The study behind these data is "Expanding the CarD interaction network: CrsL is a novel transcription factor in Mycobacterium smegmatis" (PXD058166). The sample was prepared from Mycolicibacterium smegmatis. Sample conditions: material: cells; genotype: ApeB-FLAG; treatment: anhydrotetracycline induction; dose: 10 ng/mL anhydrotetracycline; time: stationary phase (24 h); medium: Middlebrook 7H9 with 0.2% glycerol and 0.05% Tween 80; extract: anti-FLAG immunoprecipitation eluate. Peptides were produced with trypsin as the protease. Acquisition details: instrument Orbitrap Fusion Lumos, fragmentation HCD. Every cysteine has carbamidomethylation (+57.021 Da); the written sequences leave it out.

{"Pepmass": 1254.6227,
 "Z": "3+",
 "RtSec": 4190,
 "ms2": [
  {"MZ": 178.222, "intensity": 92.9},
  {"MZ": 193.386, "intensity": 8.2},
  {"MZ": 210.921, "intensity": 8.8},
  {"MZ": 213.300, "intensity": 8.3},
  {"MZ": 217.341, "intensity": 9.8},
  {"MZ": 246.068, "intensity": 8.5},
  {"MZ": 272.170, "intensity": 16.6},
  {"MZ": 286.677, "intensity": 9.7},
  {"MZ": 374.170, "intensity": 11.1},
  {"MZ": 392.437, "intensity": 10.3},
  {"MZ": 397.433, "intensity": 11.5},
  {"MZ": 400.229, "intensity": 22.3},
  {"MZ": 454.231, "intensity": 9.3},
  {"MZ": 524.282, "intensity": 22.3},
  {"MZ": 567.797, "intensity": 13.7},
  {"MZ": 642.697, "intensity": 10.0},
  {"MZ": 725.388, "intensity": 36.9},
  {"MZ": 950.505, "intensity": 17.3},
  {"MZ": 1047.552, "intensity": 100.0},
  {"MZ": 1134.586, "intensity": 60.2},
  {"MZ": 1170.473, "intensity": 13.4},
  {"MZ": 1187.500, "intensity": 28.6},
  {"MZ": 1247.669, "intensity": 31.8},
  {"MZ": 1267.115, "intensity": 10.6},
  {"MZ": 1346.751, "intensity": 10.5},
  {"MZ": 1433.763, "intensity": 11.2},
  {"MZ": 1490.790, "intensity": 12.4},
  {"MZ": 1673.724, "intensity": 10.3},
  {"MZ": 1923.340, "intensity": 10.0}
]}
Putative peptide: GVANDPNQNGGYPEFLASVVGANGSVISPGPAPLDQPR (90%)
Mods: none; Calculated mass: 3760.8445 Da; Intensity explained: 68%; Bonds covered: 12 of 37; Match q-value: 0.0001; Taxon: Mycolicibacterium smegmatis
What each peak is:
272.170 → y_2
400.229 → y_3
725.388 → y_6
950.505 → y_9
1047.552 → y_10
524.282 → y_10^2
1134.586 → y_11
567.797 → y_11^2
1247.669 → y_12
1346.751 → y_13
1433.763 → y_14
1490.790 → y_15
1187.500 → b_12
1673.724 → b_16
1170.473 → b_12-NH3
374.170 → int PEF
454.231 → int PLDQ